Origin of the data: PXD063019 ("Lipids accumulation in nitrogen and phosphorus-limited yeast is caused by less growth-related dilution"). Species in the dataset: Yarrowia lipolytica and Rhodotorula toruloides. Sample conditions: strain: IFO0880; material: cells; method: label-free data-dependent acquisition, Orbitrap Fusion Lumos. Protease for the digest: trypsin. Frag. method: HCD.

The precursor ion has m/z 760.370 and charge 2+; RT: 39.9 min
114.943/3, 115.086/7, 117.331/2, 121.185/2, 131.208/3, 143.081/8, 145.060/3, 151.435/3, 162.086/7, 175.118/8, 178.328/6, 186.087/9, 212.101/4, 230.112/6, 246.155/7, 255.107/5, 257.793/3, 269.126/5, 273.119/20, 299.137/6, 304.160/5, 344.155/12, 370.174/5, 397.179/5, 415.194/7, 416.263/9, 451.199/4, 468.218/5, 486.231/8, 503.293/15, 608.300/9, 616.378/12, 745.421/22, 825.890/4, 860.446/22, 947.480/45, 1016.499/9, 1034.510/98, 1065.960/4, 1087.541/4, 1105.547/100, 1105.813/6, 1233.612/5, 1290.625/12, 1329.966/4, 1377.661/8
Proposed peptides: {"AASGQASSDELSGLAR": 0.99}
PTMs: none; Molecular formula: C60H102N20O26; Theoretical neutral mass: 1518.7274 Da; Backbone bonds with an ion: 13 of 15; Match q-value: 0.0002; Measured neutral mass: 1518.725 Da; Residues the ladder does not order: G13-L14
Ions assigned:
- 115.086: a2
- 143.081: b2
- 145.060: internal-SG
- 175.118: y1
- 186.087: internal-GQ
- 212.101: b3-18
- 230.112: b3
- 246.155: y2
- 255.107: internal-SGQ-18
- 269.126: b4-18
- 273.119: internal-SGQ
- 344.155: internal-ASGQ
- 397.179: b5-18
- 415.194: b5
- 416.263: y4
- 468.218: b6-18
- 486.231: b6
- 503.293: y5
- 608.300: y12-18(2+)
- 616.378: y6
- 745.421: y7
- 860.446: y8
- 947.480: y9
- 1016.499: y10-18
- 1034.510: y10
- 1087.541: y11-18
- 1105.547: y11
- 1233.612: y12
- 1290.625: y13
- 1377.661: y14